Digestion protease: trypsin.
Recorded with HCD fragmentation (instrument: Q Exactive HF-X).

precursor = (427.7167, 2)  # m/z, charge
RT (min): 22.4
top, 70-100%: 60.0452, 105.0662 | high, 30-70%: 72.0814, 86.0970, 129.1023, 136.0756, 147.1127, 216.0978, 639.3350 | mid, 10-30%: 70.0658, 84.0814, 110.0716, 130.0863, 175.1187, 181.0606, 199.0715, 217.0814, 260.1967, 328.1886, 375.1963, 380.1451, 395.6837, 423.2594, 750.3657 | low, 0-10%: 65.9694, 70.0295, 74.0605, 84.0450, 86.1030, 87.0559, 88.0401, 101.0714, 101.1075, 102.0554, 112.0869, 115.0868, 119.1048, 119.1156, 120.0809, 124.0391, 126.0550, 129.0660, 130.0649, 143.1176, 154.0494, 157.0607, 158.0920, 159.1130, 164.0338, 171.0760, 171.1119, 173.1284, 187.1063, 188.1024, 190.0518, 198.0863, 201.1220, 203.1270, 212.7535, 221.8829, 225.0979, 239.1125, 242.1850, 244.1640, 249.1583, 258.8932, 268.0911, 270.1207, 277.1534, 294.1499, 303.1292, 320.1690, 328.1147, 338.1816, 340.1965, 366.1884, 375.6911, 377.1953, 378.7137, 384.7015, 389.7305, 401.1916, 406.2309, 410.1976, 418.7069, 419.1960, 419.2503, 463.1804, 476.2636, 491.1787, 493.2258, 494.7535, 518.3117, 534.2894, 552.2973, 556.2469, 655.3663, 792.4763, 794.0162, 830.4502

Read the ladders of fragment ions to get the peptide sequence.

For precursor m/z 427.7167 and charge 2+: neutral mass 853.419 Da.

y ladder, starting at 19.018 for water plus a proton, read from the C-terminus:
y1 147.1127: +128.0949 = K
y2 260.1967: +113.0840 = L/I
y3 423.2594: +163.0627 = Y
y4 552.2973: +129.0379 = E
y5 639.3350: +87.0377 = S
Subtract the last y ion from the whole peptide (MH+): 215.09 = tentatively N + T, or Q + S, order unknown

Reading from the N-terminal end, the b series starts at a proton (1.007):
b2 216.0978: +215.0905 = tentatively N + T, or Q + S, order unknown
b3 303.1292: +87.0314 = S

Partial sequence: <gap 215.0905>SEYLK. Any L could be I.

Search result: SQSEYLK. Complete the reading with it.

- SQ: calculated 215.091, observed 215.0905
Calculated mass 853.418 Da; observed 853.419 Da.

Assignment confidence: firm, 99%
Annotation:
60.0452: a1
147.1127: y1
639.3350: y5
216.0978: b2
129.1023: y1-H2O
86.0970: imm. L/I
136.0756: imm. Y
380.1451: internal-SEY
260.1967: y2
130.0863: y1-NH3
84.0814: imm. K-NH3
750.3657: y6-NH3
199.0715: b2-NH3
217.0814: internal-SE
423.2594: y3
375.1963: y6-H2O++
102.0554: imm. E
84.0450: imm. E-H2O
249.1583: internal-YL-CO
552.2973: y4
198.0863: b2-H2O
188.1024: a2
101.0714: imm. Q
242.1850: y2-H2O
534.2894: y4-H2O
493.2258: internal-SEYL
418.7069: parent-H2O++
101.1075: imm. K
277.1534: internal-YL
303.1292: b3
406.2309: y3-NH3
320.1690: y5++